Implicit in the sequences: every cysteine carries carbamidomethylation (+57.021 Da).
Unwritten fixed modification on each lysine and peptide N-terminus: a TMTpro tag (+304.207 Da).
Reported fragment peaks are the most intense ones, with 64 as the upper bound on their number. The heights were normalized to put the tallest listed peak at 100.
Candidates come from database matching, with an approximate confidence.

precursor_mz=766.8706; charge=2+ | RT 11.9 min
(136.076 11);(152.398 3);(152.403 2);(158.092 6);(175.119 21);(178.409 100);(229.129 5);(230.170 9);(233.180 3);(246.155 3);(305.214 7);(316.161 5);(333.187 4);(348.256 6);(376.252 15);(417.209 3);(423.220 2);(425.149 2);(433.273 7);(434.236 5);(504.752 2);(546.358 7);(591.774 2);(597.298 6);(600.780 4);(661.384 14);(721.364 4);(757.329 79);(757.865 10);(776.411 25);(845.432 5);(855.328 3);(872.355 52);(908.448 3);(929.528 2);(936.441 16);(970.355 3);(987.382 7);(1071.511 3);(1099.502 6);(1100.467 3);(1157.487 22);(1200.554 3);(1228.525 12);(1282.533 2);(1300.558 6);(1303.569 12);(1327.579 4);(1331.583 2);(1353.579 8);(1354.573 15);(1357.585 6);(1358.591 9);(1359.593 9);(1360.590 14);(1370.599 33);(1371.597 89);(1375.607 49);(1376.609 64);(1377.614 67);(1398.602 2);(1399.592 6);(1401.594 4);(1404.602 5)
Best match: AGIDDCYTSAR (secure, 99%)
Theoretical neutral mass: 1531.7261 Da
Precursor mass error: +0.3 ppm
Explained intensity: 40%
Backbone bonds with an ion: 10 of 10
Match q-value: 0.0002
Protein match: Small ribosomal subunit protein uS5 (RPS2, P15880)
Taxon: Homo sapiens
Interpreted peaks: 136.076 = Imm-Y, 158.092 = y1-NH3, 175.119 = y1, 229.129 = y2-NH3, 246.155 = y2, 305.214 = whole tag, 316.161 = y3-NH3, 333.187 = y3, 348.256 = a1, 376.252 = b1, 417.209 = y4-NH3, 425.149 = int CYT, 433.273 = b2, 434.236 = y4, 546.358 = b3, 597.298 = y5, 661.384 = b4, 757.329 = y6, 757.865 = precursor-H2O++, 776.411 = b5, 855.328 = y7-NH3, 872.355 = y7, 908.448 = a6, 936.441 = b6, 970.355 = y8-NH3, 987.382 = y8, 1071.511 = a7, 1099.502 = b7, 1100.467 = y9, 1157.487 = y10, 1200.554 = b8

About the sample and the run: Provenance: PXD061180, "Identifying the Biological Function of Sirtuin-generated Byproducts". The sample is from Homo sapiens. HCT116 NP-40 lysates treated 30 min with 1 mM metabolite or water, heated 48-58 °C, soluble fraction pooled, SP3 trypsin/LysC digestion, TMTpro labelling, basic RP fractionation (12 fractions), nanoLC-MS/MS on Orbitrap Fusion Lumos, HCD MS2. The sample: strain: HCT116; material: cell lysate; extract: soluble fraction after 48-58 °C heat gradient; multiplexed treatments: water control, O-acetyl-ADP-ribose, ADP-ribose, nicotinamide, NAD, AMP (1 mM each). enzyme=trypsin. Instrument used: Orbitrap Fusion Lumos. Fragmentation used: HCD.